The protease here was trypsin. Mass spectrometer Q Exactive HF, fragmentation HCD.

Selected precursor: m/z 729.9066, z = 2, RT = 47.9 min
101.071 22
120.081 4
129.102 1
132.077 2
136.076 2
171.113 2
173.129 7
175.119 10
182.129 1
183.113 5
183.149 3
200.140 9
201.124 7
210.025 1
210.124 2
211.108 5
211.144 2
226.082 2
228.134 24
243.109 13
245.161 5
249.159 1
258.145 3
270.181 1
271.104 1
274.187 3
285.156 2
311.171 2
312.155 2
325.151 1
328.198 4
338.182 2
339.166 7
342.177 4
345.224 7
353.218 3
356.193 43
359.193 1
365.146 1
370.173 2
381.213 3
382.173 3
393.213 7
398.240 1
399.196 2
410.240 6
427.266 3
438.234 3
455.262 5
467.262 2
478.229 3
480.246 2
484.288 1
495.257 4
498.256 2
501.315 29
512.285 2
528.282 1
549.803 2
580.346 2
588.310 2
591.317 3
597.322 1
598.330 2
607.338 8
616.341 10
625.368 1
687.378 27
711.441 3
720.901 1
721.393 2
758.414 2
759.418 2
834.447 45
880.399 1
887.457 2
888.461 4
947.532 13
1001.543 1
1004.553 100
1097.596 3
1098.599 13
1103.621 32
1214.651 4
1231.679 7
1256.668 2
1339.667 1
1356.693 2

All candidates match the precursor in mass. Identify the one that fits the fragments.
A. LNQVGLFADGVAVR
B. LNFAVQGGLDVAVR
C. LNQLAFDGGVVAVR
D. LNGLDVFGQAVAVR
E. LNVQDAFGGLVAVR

A: LNQVGLFADGVAVR. Ion types: b and y; matched: 16 for A, 6 for B, 9 for C, 9 for D and 8 for E.

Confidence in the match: high
Assignments: immonium Q (101.071) | immonium F (120.081) | internal GL (171.113) | y1 (175.119) | a2 (200.140) | b2-H2O (210.124) | b2-NH3 (211.108) | b2 (228.134) | internal NQ (243.109) | internal VGL (270.181) | y2 (274.187) | internal QVG (285.156) | a3 (328.198) | b3-H2O (338.182) | b3-NH3 (339.166) | internal NQV (342.177) | y3 (345.224) | b3 (356.193) | internal QVGL (398.240) | internal NQVG (399.196) | y4-NH3 (427.266) | b4-NH3 (438.234) | b4 (455.262) | y5-NH3 (484.288) | b5-NH3 (495.257) | y5 (501.315) | b5 (512.285) | y6-H2O (598.330) | y12-H2O++ (607.338) | y6 (616.341) | b6 (625.368) | y7 (687.378) | p-H2O++ (720.901) | p-NH3++ (721.393) | y8 (834.447) | y9 (947.532) | y10 (1004.553) | y11 (1103.621) | y12-NH3 (1214.651) | y12 (1231.679)